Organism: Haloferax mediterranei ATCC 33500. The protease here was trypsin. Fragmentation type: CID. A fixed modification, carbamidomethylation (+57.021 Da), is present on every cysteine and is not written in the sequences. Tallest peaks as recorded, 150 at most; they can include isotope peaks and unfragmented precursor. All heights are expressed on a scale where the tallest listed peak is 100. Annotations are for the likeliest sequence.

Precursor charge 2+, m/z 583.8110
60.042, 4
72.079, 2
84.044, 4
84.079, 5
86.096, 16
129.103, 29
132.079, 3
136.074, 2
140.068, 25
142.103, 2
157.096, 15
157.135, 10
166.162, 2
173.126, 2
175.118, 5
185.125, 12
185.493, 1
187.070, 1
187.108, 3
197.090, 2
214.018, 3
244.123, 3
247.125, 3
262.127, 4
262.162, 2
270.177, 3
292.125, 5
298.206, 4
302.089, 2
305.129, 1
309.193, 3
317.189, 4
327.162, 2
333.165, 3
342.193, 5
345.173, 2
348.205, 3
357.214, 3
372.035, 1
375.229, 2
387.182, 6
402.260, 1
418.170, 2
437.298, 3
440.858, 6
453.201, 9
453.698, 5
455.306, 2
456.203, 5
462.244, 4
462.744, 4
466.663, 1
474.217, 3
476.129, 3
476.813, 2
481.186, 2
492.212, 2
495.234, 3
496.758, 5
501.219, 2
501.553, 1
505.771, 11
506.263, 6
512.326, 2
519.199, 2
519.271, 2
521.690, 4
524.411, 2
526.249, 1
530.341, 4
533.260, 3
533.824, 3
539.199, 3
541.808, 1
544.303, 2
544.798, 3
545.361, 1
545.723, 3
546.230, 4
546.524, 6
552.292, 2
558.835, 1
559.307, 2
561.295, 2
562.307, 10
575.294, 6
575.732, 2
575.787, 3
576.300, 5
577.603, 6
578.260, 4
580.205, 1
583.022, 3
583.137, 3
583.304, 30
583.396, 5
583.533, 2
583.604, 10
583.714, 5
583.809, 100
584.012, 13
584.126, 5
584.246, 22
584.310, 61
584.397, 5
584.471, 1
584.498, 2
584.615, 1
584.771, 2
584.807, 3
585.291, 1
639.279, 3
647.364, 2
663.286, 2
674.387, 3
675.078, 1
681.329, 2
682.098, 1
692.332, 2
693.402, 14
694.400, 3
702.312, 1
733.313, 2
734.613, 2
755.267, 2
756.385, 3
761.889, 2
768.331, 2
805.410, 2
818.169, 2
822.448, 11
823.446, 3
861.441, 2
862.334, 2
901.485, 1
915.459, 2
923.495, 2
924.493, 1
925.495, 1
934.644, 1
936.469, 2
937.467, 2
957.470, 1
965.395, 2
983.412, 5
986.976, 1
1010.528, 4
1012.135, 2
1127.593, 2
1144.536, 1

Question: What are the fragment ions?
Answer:
y1 +R: 175.118
y5: 530.341
y6 +Y: 693.402
y7 +E: 822.448
y8 +T: 923.495
y8²⁺: 462.244
y9 +S: 1010.528
y9²⁺: 505.771
b1 +(+43.01)-L: 157.096
b3 +ST: 345.173
b4 +E: 474.217
b9²⁺: 496.758
y4-H2O: 455.306
y7-NH3: 805.410
b3-H2O: 327.162
b4-H2O: 456.203
b7-H2O: 733.313
a1: 129.103
p-NH3²⁺: 575.294
p²⁺: 583.809
imm(E-H2O): 84.044
imm(K-NH3): 84.079
imm(L/I): 86.096
imm(Y): 136.074
y8²⁺+i: 462.744
y6+i: 694.400
y7+i: 823.446
y8+i: 924.493
y8+2i: 925.495

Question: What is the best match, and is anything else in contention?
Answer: (+43.01)-LSTEYGGLKR - good